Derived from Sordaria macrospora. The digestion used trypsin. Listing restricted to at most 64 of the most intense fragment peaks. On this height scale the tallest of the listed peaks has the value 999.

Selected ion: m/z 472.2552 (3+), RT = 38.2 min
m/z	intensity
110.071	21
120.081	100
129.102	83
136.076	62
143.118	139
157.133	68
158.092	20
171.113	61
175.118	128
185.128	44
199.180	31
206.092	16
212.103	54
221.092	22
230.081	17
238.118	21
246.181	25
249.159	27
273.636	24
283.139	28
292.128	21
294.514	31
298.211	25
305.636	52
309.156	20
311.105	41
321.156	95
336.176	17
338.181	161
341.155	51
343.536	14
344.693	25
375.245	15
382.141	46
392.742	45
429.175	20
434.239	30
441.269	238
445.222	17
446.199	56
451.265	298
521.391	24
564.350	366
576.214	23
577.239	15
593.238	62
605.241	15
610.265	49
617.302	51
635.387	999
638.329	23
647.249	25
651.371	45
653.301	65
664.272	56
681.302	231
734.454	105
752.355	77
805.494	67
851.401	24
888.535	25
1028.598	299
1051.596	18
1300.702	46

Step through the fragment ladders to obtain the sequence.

The precursor has m/z 472.2552 and charge 3+, which gives a neutral mass of 1413.744 Da.

y series | from C-terminus | start H2O + H+ (19.018):
y1 175.118: +156.100 = R
y2 338.181: +163.063 = Y
y3 451.265: +113.084 = L/I
y4 564.350: +113.085 = L/I
y5 635.387: +71.037 = A
y6 734.454: +99.067 = V
y7 805.494: +71.040 = A
y ion 1300.702: +495.208 = an unresolved gap
Intact peptide (MH+) less the final y ion: 114.05 = N

From the N-terminus, the b series, with one proton (1.007) as its origin:
b ion 610.265: +609.258 = an unresolved gap
b ion 681.302: +71.037 = A
b ion 851.401: +170.099 = a gap that could be A + V, or G + L/I

These steps get as far as N[gap 495.208]AVALLYR, leaving the gaps open. L stands for leucine or isoleucine, which have the same mass.

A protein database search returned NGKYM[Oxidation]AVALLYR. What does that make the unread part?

GKYM[Oxidation] weighs 495.215, for the gap of 495.208.
Calculated mass 1413.744 Da; observed 1413.744 Da.

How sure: very high, 99%
Annotation: imm Y = 136.076, internal-AV-28 = 143.118, internal-AL-28 = 157.133, y1-17 = 158.092, internal-AV = 171.113, y1 = 175.118, internal-AL = 185.128, b3-17 = 283.139, internal-ALL = 298.211, b5^2 = 305.636, internal-YM[Oxidation] = 311.105, y2-17 = 321.156, y2 = 338.181, b6^2 = 341.155, internal-YM[Oxidation]A = 382.141, y3-17 = 434.239, b4-18 = 445.222, b4-17 = 446.199, y3 = 451.265, y4 = 564.350, b5-17 = 593.238, b5 = 610.265, b6-64 = 617.302, y5 = 635.387, b6-17 = 664.272, b6 = 681.302, y6 = 734.454, y7 = 805.494, b8 = 851.401, y9-64 = 1051.596, y11 = 1300.702